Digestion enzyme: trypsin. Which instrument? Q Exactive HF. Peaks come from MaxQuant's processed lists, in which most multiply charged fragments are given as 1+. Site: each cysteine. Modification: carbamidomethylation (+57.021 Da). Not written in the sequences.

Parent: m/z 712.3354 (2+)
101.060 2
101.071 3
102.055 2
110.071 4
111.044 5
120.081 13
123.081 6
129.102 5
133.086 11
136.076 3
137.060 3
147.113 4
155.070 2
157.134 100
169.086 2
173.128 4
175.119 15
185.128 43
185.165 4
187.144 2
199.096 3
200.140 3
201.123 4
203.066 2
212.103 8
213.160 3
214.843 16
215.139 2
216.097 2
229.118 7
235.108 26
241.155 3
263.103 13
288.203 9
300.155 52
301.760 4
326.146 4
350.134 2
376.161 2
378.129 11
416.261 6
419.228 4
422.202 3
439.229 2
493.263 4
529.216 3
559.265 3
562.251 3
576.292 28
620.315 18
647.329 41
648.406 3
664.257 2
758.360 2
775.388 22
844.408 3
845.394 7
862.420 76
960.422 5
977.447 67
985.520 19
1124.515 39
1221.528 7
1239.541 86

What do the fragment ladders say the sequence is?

The precursor ion (m/z 712.3354, charge 2+) has a neutral mass of 1422.656 Da.

Reading the y ions from the C-terminus, with water plus a proton (19.018) as the start:
y1 175.119: +156.101 = R
y2 288.203: +113.084 = L/I
y3 416.261: +128.058 = Q
y4 576.292: +160.031 = C(+57.02)
y5 647.329: +71.037 = A
y6 775.388: +128.059 = Q
y7 862.420: +87.032 = S
y8 977.447: +115.027 = D
y9 1124.515: +147.068 = F
y10 1239.541: +115.026 = D
Last y ion to whole peptide (MH+): 184.12 = possibly A + L/I (order not shown)

With a proton (1.007) as the starting point, the b ladder from the N-terminus reads:
b2 185.128: +184.121 = possibly A + L/I (order not shown)
b3 300.155: +115.027 = D
b5 562.251: +262.096 = possibly D + F, or M + M (order not shown)

Sequence with mass gaps: [gap 184.121]DFDSQACQLR. Each L may be isoleucine.

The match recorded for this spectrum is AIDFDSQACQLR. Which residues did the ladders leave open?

- AI: calculated 184.121, observed 184.121
Peptide mass: 1422.656 Da (calculated).

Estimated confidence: secure
Peaks accounted for:
immonium Q: 101.071
immonium F: 120.081
a2: 157.134
y1: 175.119
b2: 185.128
internal ID-28: 201.123
internal DS: 203.066
internal SQ: 216.097
internal ID: 229.118
internal DF-28: 235.108
internal DF: 263.103
y2: 288.203
b3: 300.155
internal FDS: 350.134
internal DFD: 378.129
y3: 416.261
y4-17: 559.265
b5: 562.251
y4: 576.292
y5: 647.329
y6-17: 758.360
y6: 775.388
y7-18: 844.408
y7-17: 845.394
y7: 862.420
y8-17: 960.422
y8: 977.447
y9: 1124.515
y10-18: 1221.528
y10: 1239.541